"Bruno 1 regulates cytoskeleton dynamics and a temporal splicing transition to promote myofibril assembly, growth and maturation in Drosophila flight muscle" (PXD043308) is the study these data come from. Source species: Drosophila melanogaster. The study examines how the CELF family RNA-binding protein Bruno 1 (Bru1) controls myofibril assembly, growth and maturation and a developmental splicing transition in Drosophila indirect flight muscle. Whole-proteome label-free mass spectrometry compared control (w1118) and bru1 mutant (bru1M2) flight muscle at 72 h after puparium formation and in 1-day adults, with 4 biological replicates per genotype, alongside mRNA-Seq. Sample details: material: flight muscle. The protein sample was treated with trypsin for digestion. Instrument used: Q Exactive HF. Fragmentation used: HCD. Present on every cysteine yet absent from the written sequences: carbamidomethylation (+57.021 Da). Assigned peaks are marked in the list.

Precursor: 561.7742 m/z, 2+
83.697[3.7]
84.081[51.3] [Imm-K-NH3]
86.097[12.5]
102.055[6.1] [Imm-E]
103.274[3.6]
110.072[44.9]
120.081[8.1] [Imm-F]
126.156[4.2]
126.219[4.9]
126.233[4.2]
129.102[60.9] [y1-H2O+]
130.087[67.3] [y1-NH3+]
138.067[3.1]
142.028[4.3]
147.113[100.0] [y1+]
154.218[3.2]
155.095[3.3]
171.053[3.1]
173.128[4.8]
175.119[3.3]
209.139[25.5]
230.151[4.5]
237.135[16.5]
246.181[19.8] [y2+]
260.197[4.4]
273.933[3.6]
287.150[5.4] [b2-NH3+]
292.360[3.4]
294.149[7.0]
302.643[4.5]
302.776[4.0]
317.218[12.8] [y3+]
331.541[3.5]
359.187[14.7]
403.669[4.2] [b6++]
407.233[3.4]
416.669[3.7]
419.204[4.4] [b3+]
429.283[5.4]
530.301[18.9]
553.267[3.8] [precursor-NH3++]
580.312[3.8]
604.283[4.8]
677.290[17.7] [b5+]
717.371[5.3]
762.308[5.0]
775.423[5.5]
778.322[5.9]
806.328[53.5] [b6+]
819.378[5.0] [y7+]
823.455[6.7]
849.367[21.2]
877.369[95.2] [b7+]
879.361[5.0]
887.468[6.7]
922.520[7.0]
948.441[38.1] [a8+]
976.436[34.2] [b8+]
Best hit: FRDEEEAVK
Conf.: 99%
Modifications: none; Molecular formula: C48H75N13O18; Calculated monoisotopic mass: 1121.5353 Da; Mass error: -1.3 ppm; Intensity explained: 66%; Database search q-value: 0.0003; Source protein: Succinate-semialdehyde dehydrogenase (Ssadh, Q9VBP6); Precursor neutral mass: 1121.534 Da